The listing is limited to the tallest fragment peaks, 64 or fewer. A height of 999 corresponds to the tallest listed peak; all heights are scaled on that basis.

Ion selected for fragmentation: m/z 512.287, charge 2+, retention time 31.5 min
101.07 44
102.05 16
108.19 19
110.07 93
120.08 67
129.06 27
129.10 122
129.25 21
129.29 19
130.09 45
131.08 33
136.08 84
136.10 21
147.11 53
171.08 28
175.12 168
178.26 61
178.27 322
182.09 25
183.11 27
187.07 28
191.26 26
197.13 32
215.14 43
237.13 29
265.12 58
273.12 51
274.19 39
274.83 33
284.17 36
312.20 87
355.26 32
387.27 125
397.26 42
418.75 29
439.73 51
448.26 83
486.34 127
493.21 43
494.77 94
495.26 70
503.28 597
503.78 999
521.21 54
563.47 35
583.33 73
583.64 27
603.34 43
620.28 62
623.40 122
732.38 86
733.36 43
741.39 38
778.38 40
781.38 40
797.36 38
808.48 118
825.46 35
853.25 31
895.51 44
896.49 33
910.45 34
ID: QSGQHVIVR (99%)
Elemental formula: C43H74N16O13
Calculated mass: 1022.5621 Da
Bonds covered: 8 of 8
Source protein: Vesicle-fusing ATPase (NSF, A0A2I3NC04)
Observed mass: 1022.559 Da
Peptide ends: one end was not made by the enzyme
Peak assignments:
101.07 44 a1
102.05 16 unassigned
108.19 19 unassigned
110.07 93 immonium H
120.08 67 unassigned
129.06 27 unassigned
129.10 122 unassigned
129.25 21 unassigned
129.29 19 unassigned
130.09 45 unassigned
131.08 33 unassigned
136.08 84 unassigned
136.10 21 unassigned
147.11 53 unassigned
171.08 28 unassigned
175.12 168 y1
178.26 61 unassigned
178.27 322 unassigned
182.09 25 unassigned
183.11 27 unassigned
187.07 28 unassigned
191.26 26 unassigned
197.13 32 unassigned
215.14 43 unassigned
237.13 29 int HV
265.12 58 unassigned
273.12 51 b3
274.19 39 y2
274.83 33 unassigned
284.17 36 unassigned
312.20 87 y5++
355.26 32 unassigned
387.27 125 y3
397.26 42 unassigned
418.75 29 unassigned
439.73 51 unassigned
448.26 83 y8++
486.34 127 y4
493.21 43 unassigned
494.77 94 unassigned
495.26 70 unassigned
503.28 597 parent-H2O++
503.78 999 parent-NH3++
521.21 54 b5-NH3
563.47 35 unassigned
583.33 73 unassigned
583.64 27 unassigned
603.34 43 unassigned
620.28 62 b6-NH3
623.40 122 y5
732.38 86 b7-H2O
733.36 43 b7-NH3
741.39 38 unassigned
778.38 40 unassigned
781.38 40 unassigned
797.36 38 unassigned
808.48 118 y7
825.46 35 unassigned
853.25 31 unassigned
895.51 44 y8
896.49 33 unassigned
910.45 34 unassigned

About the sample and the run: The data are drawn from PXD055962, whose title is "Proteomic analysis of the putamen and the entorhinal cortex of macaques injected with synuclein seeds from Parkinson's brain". Recorded for this sample: organism: Papio (baboon). The protein sample was treated with trypsin for digestion. Fragment spectra were generated by HCD and measured on Orbitrap Fusion Lumos.